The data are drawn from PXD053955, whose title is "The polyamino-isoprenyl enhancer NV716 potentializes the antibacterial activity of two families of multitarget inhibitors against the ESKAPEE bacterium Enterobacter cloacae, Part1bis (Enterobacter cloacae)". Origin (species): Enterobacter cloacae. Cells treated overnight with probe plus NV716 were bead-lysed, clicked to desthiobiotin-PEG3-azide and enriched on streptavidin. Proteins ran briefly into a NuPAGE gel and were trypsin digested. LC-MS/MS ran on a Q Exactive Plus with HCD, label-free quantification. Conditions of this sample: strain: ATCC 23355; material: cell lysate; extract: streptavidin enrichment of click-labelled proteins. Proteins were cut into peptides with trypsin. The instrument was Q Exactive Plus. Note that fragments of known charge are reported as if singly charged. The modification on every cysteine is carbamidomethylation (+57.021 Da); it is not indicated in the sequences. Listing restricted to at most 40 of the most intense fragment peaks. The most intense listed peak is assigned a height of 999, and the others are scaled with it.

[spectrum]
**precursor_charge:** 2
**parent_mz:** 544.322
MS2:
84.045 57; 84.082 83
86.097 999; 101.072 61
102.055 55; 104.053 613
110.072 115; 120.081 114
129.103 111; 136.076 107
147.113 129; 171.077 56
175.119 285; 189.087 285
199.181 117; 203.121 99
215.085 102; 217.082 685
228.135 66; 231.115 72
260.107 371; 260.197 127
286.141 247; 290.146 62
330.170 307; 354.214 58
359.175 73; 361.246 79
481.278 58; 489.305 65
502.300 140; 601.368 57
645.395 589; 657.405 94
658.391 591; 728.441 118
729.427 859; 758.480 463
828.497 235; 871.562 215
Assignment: SEIIGVQTLK
Est. probability: 0.99
PTMs: none
Theoretical neutral mass: 1086.6285 Da
Share of listed intensity explained: 49%
Bond coverage: 7 of 9
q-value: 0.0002
Residues whose order the peaks leave open: S1-E2, G5-V6
Peak annotations:
- y1 +K, 147.113
- y2 +L, 260.197
- y3 +T, 361.246
- y4 +Q, 489.305
- y6 +GV, 645.395
- y7 +I, 758.480
- y8 +I, 871.562
- b2 +SE, 217.082
- b3 +I, 330.170
- y1-H2O, 129.103
- a2, 189.087
- int. VQ, 228.135
- imm. E-H2O, 84.045
- imm. K-NH3, 84.082
- imm. L/I, 86.097
- imm. Q, 101.072
- imm. E, 102.055